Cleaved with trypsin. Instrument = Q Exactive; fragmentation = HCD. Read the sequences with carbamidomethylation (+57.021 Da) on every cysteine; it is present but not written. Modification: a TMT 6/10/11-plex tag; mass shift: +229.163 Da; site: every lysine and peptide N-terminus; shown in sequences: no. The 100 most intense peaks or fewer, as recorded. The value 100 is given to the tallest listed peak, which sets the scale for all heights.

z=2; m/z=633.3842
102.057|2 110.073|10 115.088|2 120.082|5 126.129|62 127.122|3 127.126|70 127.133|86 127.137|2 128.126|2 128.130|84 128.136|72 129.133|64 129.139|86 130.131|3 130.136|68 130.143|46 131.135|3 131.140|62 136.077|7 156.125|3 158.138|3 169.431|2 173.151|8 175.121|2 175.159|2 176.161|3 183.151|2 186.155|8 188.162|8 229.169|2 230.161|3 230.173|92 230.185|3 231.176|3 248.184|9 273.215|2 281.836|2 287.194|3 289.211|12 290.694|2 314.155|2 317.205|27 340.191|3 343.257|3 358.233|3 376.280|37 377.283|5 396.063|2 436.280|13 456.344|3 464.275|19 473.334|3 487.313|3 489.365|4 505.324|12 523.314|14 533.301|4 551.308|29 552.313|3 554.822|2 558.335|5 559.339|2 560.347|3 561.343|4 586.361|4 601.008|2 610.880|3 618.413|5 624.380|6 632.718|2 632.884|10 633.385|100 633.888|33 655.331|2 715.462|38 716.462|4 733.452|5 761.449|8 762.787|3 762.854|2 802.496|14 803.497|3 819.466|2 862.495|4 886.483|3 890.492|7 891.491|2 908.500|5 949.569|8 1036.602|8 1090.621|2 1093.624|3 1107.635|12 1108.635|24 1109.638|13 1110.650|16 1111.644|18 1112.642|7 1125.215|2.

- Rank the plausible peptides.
  SFSPLEK, 99%

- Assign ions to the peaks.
  102.057,immonium E
120.082,immonium F
126.129,tag reporter
127.122,tag reporter
127.126,tag reporter
127.133,tag reporter
127.137,tag reporter
128.126,tag reporter
128.130,tag reporter
128.136,tag reporter
129.133,tag reporter
129.139,tag reporter
130.131,tag reporter
130.136,tag reporter
130.143,tag reporter
131.135,tag reporter
131.140,tag reporter
230.173,tag ion
231.176,tag ion M+1
289.211,a1
317.205,b1
340.191,int PLE
358.233,y4++
376.280,y1
377.283,y1 M+1
436.280,a2
464.275,b2
487.313,y2-H2O
505.324,y2
523.314,a3
533.301,b3-H2O
551.308,b3
552.313,b3 M+1
618.413,y3
624.380,precursor-H2O++
633.385,precursor++
633.888,precursor++ M+1
715.462,y4
716.462,y4 M+1
733.452,a5
761.449,b5
802.496,y5
803.497,y5 M+1
862.495,a6
890.492,b6
891.491,b6 M+1
949.569,y6

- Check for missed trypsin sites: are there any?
  Missed cleavages: none.